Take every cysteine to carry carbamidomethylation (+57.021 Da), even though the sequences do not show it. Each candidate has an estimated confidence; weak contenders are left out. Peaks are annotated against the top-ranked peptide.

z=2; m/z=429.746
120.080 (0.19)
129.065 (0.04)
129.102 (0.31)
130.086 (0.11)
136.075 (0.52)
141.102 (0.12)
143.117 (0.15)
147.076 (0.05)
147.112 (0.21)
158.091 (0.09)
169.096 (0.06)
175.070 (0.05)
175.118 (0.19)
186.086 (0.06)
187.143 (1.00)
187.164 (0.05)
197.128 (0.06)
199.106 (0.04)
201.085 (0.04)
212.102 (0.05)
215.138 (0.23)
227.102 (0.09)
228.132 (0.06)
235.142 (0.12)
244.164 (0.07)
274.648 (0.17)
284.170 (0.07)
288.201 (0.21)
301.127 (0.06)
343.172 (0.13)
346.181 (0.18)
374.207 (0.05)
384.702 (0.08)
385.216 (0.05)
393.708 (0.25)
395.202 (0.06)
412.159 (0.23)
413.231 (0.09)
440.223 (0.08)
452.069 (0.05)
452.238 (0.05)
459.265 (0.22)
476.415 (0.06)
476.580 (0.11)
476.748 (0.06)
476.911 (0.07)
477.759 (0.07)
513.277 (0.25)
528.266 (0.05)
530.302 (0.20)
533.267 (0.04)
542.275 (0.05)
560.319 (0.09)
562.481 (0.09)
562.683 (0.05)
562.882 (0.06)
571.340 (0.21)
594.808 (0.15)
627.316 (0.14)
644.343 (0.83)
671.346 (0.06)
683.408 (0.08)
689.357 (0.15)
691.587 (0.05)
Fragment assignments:
| m/z | ion |
|---|---|
| 175.118 | y1 |
| 346.181 | y3 |
| 459.265 | y4 |
| 530.302 | y5 |
| 644.343 | y6 |
| 215.138 | b2 |
| 158.091 | y1-NH3 |
| 513.277 | y5-NH3 |
| 627.316 | y6-NH3 |
| 197.128 | b2-H2O |
| 187.143 | a2 |
Interpretation: TLNAIGNR
Confidence in the match: 90%
Modified residues: none
Formula: C35H63N13O12
Calculated monoisotopic mass: 857.4719 Da
Matched intensity: 38%
Cleavages seen: 5 of 7
Protein: E3 ubiquitin-protein ligase UBR5 (ubr-5, G5EDT9)
Location: 2326-2333
Precursor neutral mass: 857.477 Da

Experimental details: The sample is from Caenorhabditis elegans. Sample conditions: material: embryos; treatment: heat stress (26 °C); extract: GFP-Trap immunoprecipitation. The protease here was trypsin. Instrument: Orbitrap Exploris 480; fragmentation: HCD.